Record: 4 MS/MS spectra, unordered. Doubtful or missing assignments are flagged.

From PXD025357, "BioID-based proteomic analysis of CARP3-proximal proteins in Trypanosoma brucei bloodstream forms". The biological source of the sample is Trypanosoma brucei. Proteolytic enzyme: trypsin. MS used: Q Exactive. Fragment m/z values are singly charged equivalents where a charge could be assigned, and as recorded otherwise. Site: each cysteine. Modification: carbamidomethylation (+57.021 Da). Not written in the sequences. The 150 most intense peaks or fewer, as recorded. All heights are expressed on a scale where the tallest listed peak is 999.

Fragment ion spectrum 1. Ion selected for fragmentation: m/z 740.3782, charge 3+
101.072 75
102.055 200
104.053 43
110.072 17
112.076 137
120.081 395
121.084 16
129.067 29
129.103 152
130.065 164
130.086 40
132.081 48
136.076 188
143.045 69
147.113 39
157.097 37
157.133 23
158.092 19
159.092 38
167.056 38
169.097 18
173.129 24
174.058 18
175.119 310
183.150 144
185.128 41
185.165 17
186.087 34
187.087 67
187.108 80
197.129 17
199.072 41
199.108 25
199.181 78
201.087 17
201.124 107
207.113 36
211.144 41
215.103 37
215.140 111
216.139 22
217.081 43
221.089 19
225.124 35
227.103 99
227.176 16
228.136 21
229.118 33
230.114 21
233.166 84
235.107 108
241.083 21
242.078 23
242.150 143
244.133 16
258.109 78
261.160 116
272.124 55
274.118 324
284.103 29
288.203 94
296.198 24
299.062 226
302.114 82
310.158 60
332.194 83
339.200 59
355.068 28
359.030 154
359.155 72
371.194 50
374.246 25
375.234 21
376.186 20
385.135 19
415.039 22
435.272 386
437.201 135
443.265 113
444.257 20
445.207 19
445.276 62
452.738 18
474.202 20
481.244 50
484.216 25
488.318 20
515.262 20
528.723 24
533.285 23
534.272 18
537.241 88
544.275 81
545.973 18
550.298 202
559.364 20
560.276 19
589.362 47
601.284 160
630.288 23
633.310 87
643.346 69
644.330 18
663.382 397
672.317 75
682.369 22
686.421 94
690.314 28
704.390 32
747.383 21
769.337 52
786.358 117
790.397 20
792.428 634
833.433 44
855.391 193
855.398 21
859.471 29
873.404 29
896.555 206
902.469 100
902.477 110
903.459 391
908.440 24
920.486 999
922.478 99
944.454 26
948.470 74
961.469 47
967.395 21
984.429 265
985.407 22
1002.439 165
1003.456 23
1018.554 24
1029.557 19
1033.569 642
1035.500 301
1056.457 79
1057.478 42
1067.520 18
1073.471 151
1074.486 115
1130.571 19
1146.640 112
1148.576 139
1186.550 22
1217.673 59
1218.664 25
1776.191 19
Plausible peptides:
1) [+27.9949]-KSDLEANSEALIQEIDFLR	45%
2) KS[+27.9949]DLEANSEALIQEIDFLR	35%
3) something unlisted	20%
The fragments leave the site open.
Peak labels, taking the likeliest candidate:
mz,ion
101.072,immonium Q
102.055,immonium E
120.081,immonium F
121.084,immonium F iso1
129.103,a1
157.097,b1
157.133,internal AL-CO
158.092,y1-NH3
175.119,y1
185.128,internal AL
186.087,internal AN
199.072,internal SE-H2O
199.181,internal LI-CO
201.087,internal EA
201.124,internal DL-CO
217.081,internal SE
227.103,b2-NH3
227.176,internal LI
229.118,internal DL
230.114,internal QE-CO
233.166,internal FL-CO
242.150,internal IQ
244.133,b2
258.109,internal QE
261.160,internal FL
288.203,y2
332.194,y5 2+
359.155,b3
371.194,internal IQE
376.186,internal IDF
435.272,y3
437.201,b8 2+
528.723,b10-NH3 2+
537.241,b10 2+
550.298,y4
601.284,b5
663.382,y5
672.317,b6
769.337,b7-NH3
786.358,b7
792.428,y6
855.391,b8-H2O
873.404,b8
902.469,y7-H2O
903.459,y7-NH3
920.486,y7
922.478,y16-NH3 2+
984.429,b9-H2O
985.407,b9-NH3
1002.439,b9
1033.569,y8
1056.457,b10-NH3
1073.471,b10
1146.640,y9
1186.550,b11
1217.673,y10

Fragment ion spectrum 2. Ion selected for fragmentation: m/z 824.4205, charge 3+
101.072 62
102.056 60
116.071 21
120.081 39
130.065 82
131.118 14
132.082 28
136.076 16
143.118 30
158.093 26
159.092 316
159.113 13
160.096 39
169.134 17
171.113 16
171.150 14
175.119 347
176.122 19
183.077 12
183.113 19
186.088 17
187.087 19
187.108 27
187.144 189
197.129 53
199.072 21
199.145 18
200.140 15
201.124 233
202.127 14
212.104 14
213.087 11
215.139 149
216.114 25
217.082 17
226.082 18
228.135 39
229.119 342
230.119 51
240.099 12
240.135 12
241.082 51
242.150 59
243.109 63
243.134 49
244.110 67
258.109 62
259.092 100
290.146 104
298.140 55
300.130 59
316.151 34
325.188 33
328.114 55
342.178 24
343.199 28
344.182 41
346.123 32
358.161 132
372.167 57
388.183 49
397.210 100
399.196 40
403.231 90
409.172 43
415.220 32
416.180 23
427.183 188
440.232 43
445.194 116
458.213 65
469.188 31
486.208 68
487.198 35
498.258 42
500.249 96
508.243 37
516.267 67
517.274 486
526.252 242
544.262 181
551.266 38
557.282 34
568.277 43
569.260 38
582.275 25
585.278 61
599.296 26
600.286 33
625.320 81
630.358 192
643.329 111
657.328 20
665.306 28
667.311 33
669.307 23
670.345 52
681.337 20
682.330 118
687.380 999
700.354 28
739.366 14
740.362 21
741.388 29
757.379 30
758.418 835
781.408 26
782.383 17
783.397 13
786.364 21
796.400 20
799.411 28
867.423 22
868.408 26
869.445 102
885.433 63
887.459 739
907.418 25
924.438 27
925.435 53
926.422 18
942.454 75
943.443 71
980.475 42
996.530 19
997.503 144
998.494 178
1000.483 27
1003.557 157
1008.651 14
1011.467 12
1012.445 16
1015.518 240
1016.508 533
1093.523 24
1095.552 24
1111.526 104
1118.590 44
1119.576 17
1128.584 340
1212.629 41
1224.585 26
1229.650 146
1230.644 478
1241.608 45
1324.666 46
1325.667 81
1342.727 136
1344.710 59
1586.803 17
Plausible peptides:
1) VEESVVNQGWITLQEAGINLDR selected as M+1	90%
Explained intensity: 75% | From protein: Bifunctional ligase/repressor BirA (birA, P06709)
Peak labels:
mz,ion
101.072,immonium Q
102.056,immonium E
143.118,internal GI-CO
158.093,y1-NH3
159.092,immonium W
159.113,internal SV-CO
160.096,immonium W iso1
171.113,internal GI
171.150,internal VV-CO
175.119,y1
176.122,y1 iso1
186.088,internal QG
187.108,internal SV
187.144,internal IT-CO
197.129,internal IT-H2O
199.072,internal ES-H2O
199.145,internal VV
200.140,internal IN-CO
201.124,a2
202.127,a2 iso1
215.139,internal IT
216.114,internal GW-CO
217.082,internal ES
228.135,internal IN
229.119,b2
240.099,internal QE-H2O
241.082,internal EE-H2O
242.150,internal LQ
243.109,internal NQ
244.110,internal GW
258.109,internal QE
259.092,internal EE
290.146,y2
298.140,internal ESV-H2O
300.130,internal NQG
316.151,internal ESV
325.188,internal TLQ-H2O
328.114,internal EES-H2O
342.178,internal VNQ
343.199,internal TLQ
346.123,internal EES
358.161,b3
372.167,internal QGW
403.231,y3
415.220,internal ESVV
427.183,b4-H2O
445.194,b4
486.208,internal NQGW
500.249,y4-NH3
516.267,a5
517.274,y4
526.252,b5-H2O
544.262,b5
625.320,b6-H2O
630.358,y5
643.329,b6
687.380,y6
739.366,b7-H2O
740.362,b7-H2O iso1
741.388,y7-NH3
757.379,b7
758.418,y7
867.423,b8-H2O
868.408,b8-NH3
869.445,y8-H2O
885.433,b8
887.459,y8
924.438,b9-H2O
925.435,b9-NH3
942.454,b9
997.503,y9-H2O
998.494,y9-NH3
1015.518,y9
1212.629,y11-NH3
1224.585,b11-NH3
1229.650,y11
1230.644,y11 iso1
1241.608,b11
1324.666,b12-H2O
1325.667,b12-H2O iso1
1342.727,y12

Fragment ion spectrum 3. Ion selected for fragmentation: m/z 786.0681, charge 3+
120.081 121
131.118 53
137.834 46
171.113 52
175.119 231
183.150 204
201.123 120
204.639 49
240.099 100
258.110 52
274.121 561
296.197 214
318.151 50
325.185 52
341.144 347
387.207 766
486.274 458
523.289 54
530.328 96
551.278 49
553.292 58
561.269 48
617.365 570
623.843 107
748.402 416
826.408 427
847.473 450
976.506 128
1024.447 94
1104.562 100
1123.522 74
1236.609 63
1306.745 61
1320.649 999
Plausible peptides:
1) ICLVPENPISEQEVMSLLER	99%
Explained intensity: 82% | From protein: ATP-dependent 6-phosphofructokinase (pfk, O15648)
Peak labels:
mz,ion
175.119,y1
201.123,internal IS
240.099,internal EQ-H2O
258.110,internal EQ
274.121,b2
318.151,internal VMS
325.185,internal NPI
341.144,internal PEN
387.207,b3
486.274,b4
530.328,y4
551.278,internal PENPI
617.365,y5
748.402,y6
826.408,b7
847.473,y7
976.506,y8
1104.562,y9
1320.649,y11

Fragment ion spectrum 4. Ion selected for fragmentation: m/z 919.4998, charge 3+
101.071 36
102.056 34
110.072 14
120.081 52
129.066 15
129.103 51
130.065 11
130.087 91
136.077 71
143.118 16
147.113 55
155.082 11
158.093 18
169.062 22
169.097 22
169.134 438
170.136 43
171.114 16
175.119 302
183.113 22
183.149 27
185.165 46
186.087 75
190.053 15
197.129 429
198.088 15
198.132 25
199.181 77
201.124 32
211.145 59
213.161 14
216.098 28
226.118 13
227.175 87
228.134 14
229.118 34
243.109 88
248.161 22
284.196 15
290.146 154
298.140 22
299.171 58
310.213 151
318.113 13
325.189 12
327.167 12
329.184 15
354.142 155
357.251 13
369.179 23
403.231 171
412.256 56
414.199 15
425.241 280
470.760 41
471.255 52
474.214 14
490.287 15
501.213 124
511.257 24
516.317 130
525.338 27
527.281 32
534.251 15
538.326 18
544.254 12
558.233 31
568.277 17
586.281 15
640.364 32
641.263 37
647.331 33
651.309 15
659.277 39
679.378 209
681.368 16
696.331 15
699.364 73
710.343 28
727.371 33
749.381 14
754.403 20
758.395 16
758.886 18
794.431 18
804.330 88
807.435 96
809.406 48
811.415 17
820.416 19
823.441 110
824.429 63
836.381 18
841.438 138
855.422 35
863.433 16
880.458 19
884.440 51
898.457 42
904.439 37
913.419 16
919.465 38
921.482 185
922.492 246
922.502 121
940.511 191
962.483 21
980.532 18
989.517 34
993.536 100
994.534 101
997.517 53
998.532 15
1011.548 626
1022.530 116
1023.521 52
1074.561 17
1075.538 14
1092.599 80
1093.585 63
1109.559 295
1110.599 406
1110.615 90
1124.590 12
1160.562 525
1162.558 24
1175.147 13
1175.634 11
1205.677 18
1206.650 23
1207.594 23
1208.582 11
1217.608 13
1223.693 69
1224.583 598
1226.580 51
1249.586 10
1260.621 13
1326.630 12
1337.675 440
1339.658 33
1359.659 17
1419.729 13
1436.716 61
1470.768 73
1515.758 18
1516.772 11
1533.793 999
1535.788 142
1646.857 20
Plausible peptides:
1) ILGQLDGGSVAVLPVIDSTNQYLLDR	99%
Explained intensity: 68% | From protein: Bifunctional ligase/repressor BirA (birA, P06709)
Peak labels:
mz,ion
101.071,immonium Q
136.077,immonium Y
143.118,internal LG-CO
158.093,y1-NH3
169.134,internal PV-CO
170.136,internal PV-CO iso1
171.114,internal LG
175.119,y1
183.149,internal LP-CO
185.165,internal VL-CO
186.087,internal GQ
197.129,internal PV
198.088,internal TN-H2O
198.132,internal PV iso1
199.181,a2
201.124,internal LD-CO
211.145,internal LP
213.161,internal VL
216.098,internal TN
227.175,b2
229.118,internal LD
243.109,internal NQ
284.196,b3
290.146,y2
299.171,internal LGQ
310.213,internal VLP
403.231,y3
412.256,b4
414.199,internal GQLD
425.241,internal PVID
516.317,y4
525.338,b5
640.364,b6
679.378,y5
754.403,b8
758.395,y13-H2O 2+
758.886,y13-NH3 2+
807.435,y6
823.441,b9-H2O
824.429,b9-NH3
841.438,b9
904.439,y7-NH3
921.482,y7
922.502,b10-H2O
940.511,b10
993.536,b11-H2O
994.534,b11-NH3
1011.548,b11
1022.530,y8
1092.599,b12-H2O
1093.585,b12-NH3
1109.559,y9
1110.615,b12
1205.677,b13-H2O
1223.693,b13
1224.583,y10
1337.675,y11
1419.729,y12-NH3
1436.716,y12
1515.758,y13-H2O
1516.772,y13-H2O iso1
1533.793,y13
1646.857,y14